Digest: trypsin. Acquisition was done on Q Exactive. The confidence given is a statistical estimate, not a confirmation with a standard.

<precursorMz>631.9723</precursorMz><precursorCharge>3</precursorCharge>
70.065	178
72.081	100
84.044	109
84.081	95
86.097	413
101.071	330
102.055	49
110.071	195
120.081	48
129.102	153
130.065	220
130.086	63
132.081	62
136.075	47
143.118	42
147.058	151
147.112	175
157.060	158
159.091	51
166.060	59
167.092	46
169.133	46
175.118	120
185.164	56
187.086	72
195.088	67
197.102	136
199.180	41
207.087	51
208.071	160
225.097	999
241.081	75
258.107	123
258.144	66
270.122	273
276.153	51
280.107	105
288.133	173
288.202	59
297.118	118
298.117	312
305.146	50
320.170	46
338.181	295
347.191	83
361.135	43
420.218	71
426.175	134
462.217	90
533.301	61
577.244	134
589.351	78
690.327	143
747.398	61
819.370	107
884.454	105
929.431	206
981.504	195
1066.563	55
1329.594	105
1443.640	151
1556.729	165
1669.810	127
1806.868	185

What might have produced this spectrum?
SHLLNC(+71.04)C(+71.04)PHDVLSGTR
Reliability: confident, 99%
Runners-up: none in contention

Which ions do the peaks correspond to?
175.12 → y1+
420.22 → y4+
533.30 → y5+
747.40 → y7+
884.45 → y8+
981.50 → y9+
1329.59 → y11+
1443.64 → y12+
1556.73 → y13+
1669.81 → y14+
1806.87 → y15+
225.10 → b2+
338.18 → b3+
207.09 → b2-H2O+
320.17 → b3-H2O+
197.10 → a2+
258.14 → int(LSG)
70.07 → P immonium
72.08 → V immonium
86.10 → L/I immonium
110.07 → H immonium
Looks chimeric with: EWQELDDAEK, 2+, precursor 631.78. Ions: y1+ 147.11, y2+ 276.15, y3+ 347.19, y4+ 462.22, y5+ 577.24, y6+ 690.33, y7+ 819.37